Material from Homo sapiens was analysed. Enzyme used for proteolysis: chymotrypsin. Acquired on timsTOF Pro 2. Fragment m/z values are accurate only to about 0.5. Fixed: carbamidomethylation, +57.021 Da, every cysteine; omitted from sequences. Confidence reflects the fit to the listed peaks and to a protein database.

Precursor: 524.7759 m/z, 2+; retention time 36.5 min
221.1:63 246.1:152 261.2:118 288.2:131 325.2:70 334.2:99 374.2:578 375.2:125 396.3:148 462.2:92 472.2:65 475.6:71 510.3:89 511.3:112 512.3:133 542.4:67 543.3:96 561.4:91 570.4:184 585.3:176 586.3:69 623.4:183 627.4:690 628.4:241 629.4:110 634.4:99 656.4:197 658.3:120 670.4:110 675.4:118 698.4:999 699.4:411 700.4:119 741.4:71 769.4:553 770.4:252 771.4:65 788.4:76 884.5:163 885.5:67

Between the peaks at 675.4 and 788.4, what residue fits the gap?
It works out to 113.0, which fits leucine or isoleucine (L/I) (residue mass 113.1).

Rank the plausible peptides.
M[Oxidation]ILPVGAANF [almost certain]

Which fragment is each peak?
y7 (675.4), y8 (788.4), b2 (261.2), b3 (374.2), b5 (570.4), b6 (627.4), b7 (698.4), b8 (769.4), y3-NH3 (334.2), y5-NH3 (462.2), y7-NH3 (658.3), y9-NH3 (884.5), a5 (542.4), a7 (670.4), a8 (741.4), b3 iso1 (375.2), b6 iso1 (628.4), b7 iso1 (699.4), b8 iso1 (770.4), y9-NH3 iso1 (885.5)

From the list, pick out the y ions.
y7 and y8.

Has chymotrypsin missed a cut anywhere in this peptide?
None were missed.